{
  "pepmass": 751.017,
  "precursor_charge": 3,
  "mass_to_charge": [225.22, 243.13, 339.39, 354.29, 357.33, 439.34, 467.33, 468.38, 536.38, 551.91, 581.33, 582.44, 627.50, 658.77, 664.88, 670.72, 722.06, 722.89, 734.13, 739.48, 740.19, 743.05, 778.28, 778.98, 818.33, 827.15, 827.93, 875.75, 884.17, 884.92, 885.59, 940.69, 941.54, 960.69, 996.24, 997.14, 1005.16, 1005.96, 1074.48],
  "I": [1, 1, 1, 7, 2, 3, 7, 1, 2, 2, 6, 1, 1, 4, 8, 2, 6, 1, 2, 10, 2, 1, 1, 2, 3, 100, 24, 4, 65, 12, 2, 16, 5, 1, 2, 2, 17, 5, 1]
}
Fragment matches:
ion	m/z
y14^2+	827.15
y15^2+	884.17
y17^2+	1005.16
y16^2+	940.69
y11^2+	664.88
b3-H2O	354.29
b4-H2O	467.33
b5-H2O	581.33
y12^2+	722.06
y3	439.34
y14^3+	551.91
b5-H2O isotope	582.44
b4-H2O isotope	468.38
Rank 1: EIELNPLNSSEDNDNKEYK - probable
Formula: C94H147N25O39 | Bond coverage: 7 of 18 | Measured neutral mass: 2250.029 Da | Stretches of unproven order: E1-I2, P6-L7, S9-K16, E17-K19

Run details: Species in the dataset: Bathymodiolus thermophilus and Bathymodiolus azoricus. Recorded for this sample: material: gill tissue. The digesting enzyme was trypsin. Low-resolution MS/MS; allow 0.5 m/z on fragment masses.